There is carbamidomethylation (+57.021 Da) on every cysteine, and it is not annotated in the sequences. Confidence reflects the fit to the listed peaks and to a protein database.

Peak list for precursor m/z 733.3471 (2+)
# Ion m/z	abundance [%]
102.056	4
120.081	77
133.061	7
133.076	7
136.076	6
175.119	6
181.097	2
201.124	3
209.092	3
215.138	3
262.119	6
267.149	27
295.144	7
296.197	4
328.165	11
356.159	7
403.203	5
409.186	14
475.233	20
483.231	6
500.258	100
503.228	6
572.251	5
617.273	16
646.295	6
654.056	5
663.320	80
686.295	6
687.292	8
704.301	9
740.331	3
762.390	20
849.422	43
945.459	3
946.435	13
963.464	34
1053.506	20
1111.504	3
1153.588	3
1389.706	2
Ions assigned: y_4 at 500.258; y_5 at 663.320; imm F at 120.081; y_7 at 849.422; y_8 at 963.464; int FF-CO at 267.149; a_4 at 475.233; y_6 at 762.390; b_5 at 617.273; int FFN at 409.186; y_8-NH3 at 946.435; a_3 at 328.165; b_6 at 704.301; int FF at 295.144; b_3 at 356.159; y_4-NH3 at 483.231; y_5-NH3 at 646.295; int FN at 262.119; y_1 at 175.119; b_4 at 503.228; imm Y at 136.076; b_6-H2O at 686.295; y_3 at 403.203; y_8-H2O at 945.459; b_2 at 209.092; a_2 at 181.097
Best candidate: (-17.03)-QPFFNSVYPNNR
Match confidence: secure, 99%
Mods: cyclisation to pyroglutamate on the N-terminus
Calculated mass: 1464.6786 Da
Mass error: +0.7 ppm
Matched intensity: 88%
Backbone bonds with an ion: 9 of 11
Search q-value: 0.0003
Residues the ladder does not order: Q1-P2

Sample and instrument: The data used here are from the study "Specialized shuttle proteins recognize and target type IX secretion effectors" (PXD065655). Sample organism: Flavobacterium johnsoniae. Enzymatic digestion was performed using trypsin. Spectra were acquired on Q Exactive Plus. Multiply charged fragments may be listed at their singly charged m/z, since the data were charge-deconvoluted.